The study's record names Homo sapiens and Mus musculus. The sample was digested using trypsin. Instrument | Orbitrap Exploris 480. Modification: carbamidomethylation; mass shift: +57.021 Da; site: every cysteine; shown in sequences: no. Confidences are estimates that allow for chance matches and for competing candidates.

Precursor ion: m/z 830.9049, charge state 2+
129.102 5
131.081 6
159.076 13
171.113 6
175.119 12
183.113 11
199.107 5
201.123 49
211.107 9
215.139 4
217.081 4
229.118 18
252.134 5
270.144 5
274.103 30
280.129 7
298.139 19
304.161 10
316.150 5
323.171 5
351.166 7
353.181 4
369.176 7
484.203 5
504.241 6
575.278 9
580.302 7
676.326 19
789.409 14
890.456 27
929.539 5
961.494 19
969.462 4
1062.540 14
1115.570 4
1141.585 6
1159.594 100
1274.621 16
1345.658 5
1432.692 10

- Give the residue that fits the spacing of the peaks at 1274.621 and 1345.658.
  The spacing comes out at 71.037. That corresponds to alanine (A), residue mass 71.037.

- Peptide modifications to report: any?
  No modifications to list.

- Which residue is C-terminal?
  It is arginine (R).

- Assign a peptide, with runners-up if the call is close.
  EVSADPTATLTAAEER
Posterior probability: 0.99

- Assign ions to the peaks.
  {"131.081": "SA-CO internal", "159.076": "SA internal", "171.113": "PT-CO internal", "175.119": "y1", "199.107": "PT internal", "201.123": "a2", "211.107": "b2-H2O", "215.139": "TL internal", "229.118": "b2", "252.134": "PTA-H2O internal", "270.144": "PTA internal", "274.103": "SAD internal", "298.139": "b3-H2O", "304.161": "y2", "316.150": "b3", "369.176": "b4-H2O", "484.203": "b5-H2O", "504.241": "y4", "575.278": "y5", "580.302": "y11(2+)", "676.326": "y6", "789.409": "y7", "890.456": "y8", "961.494": "y9", "1062.540": "y10", "1141.585": "y11-H2O", "1159.594": "y11", "1274.621": "y12", "1345.658": "y13", "1432.692": "y14"}